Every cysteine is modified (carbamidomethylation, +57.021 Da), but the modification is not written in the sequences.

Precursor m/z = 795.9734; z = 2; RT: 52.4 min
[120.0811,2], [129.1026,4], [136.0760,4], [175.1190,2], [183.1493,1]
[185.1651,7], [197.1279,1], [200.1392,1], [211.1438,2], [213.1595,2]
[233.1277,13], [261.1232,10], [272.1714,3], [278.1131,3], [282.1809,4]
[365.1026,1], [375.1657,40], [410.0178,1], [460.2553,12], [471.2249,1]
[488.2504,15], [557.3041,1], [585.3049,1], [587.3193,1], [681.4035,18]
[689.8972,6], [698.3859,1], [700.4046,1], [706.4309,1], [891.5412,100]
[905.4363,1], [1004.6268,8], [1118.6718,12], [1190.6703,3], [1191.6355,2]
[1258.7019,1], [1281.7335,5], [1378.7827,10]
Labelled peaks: y1 (175.1190), y2 (272.1714), y7 (681.4035), y9 (891.5412), y10 (1004.6268), y11 (1118.6718), y12 (1281.7335), y13 (1378.7827), y13^2 (689.8972), b2 (213.1595), b5 (587.3193), b6 (700.4046), a2 (185.1651), LP-CO internal (183.1493), VP internal (197.1279), LP internal (211.1438), PY-CO internal (233.1277), PY internal (261.1232), YN internal (278.1131), PYN internal (375.1657), PYNL internal (488.2504), PYNLP internal (585.3049), PYNLPL internal (698.3859), imm. Y (136.0760)
Possible identities:
* IVPYNLPLPGGVVPR (confident)
Precursor error: +1.8 ppm | Backbone bonds with an ion: 8 of 14 | Source protein: Galectin-3 (LGALS3, P17931) | Protein's organism: Homo sapiens | Measured neutral mass: 1589.932 Da

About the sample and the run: Sample source (organism): Homo sapiens. Extracellular vesicles isolated from macrophage culture supernatants, digested and analysed by LC-MS/MS on a Q Exactive. Sample details: material: extracellular vesicles from monocyte-derived macrophages. For these spectra the fragmentation method was HCD.